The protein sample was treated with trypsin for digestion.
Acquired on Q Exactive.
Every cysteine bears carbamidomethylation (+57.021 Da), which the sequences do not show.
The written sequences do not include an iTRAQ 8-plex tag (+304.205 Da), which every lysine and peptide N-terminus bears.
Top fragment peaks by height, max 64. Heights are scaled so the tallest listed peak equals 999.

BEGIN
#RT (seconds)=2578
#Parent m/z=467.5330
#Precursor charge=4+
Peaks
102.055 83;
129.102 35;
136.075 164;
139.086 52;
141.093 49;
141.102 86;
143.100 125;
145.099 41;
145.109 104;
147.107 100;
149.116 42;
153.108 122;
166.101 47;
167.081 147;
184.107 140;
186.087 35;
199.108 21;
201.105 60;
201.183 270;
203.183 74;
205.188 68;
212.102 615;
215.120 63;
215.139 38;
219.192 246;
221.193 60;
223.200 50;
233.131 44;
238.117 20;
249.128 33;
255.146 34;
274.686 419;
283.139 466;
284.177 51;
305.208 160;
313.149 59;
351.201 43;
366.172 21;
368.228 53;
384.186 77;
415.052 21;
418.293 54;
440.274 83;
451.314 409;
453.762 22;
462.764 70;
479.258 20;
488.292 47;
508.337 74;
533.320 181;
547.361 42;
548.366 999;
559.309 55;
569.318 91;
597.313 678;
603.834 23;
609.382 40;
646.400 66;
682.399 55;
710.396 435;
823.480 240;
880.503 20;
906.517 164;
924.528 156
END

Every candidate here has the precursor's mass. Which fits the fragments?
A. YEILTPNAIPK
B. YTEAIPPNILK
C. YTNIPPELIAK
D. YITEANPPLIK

A. Counting the matched b and y ions gives 7 for A, 2 for B, 2 for C and 2 for D.

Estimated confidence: confident, 99%
Ion assignments:
- 451.314: y1 +K
- 548.366: y2 +P
- 274.686: y2^2
- 597.313: b2 +YE
- 710.396: b3 +I
- 823.480: b4 +L
- 924.528: b5 +T
- 906.517: b5-H2O
- 440.274: a1
- 569.318: a2
- 682.399: a3
- 184.107: internal PN-CO
- 186.087: internal NA
- 199.108: internal TP
- 212.102: internal PN
- 215.139: internal LT
- 283.139: internal PNA
- 313.149: internal TPN
- 384.186: internal TPNA
- 102.055: immonium E
- 136.075: immonium Y
- 305.208: whole tag